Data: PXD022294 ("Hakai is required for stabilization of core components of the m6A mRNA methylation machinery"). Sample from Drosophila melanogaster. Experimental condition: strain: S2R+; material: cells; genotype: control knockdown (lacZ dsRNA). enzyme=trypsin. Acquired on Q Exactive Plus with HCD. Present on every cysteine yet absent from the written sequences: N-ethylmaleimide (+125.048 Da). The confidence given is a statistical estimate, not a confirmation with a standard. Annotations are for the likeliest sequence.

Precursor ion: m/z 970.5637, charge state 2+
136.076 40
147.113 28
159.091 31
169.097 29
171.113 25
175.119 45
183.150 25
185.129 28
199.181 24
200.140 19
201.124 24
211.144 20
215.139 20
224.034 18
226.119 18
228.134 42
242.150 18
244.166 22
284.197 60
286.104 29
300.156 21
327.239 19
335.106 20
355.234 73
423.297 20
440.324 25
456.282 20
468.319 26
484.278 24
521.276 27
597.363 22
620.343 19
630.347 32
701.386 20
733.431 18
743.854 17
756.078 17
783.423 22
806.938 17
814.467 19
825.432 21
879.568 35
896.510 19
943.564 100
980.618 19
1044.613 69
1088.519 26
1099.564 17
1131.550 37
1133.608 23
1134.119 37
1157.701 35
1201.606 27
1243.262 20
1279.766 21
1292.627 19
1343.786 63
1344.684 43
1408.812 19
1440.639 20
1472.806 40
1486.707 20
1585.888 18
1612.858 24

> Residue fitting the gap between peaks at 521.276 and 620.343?
The gap equals 99.067 and corresponds to valine (V), which has a residue mass of 99.068.

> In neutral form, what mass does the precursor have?
1939.113 Da, which is the difference m/z − 1.00728 multiplied by 2.

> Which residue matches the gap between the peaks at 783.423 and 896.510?
The spacing of 113.087 matches leucine or isoleucine (L/I), whose residue mass is 113.084.

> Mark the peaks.
mz,ion
147.113,y1
521.276,y4
620.343,y5
733.431,y6
943.564,y8
1044.613,y9
1157.701,y10
1472.806,y13
1585.888,y14
171.113,b2
284.197,b3
355.234,b4
468.319,b5
597.363,b6
783.423,b8
896.510,b9
879.568,y8-CH4SO
980.618,y9-CH4SO
1279.766,y12-CH4SO
1408.812,y13-CH4SO
327.239,a4
440.324,a5
300.156,internal LEG
423.297,internal PILV

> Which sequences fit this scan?
GLLALEGELTPILVQM(+15.99)VK
Probability correct: 0.99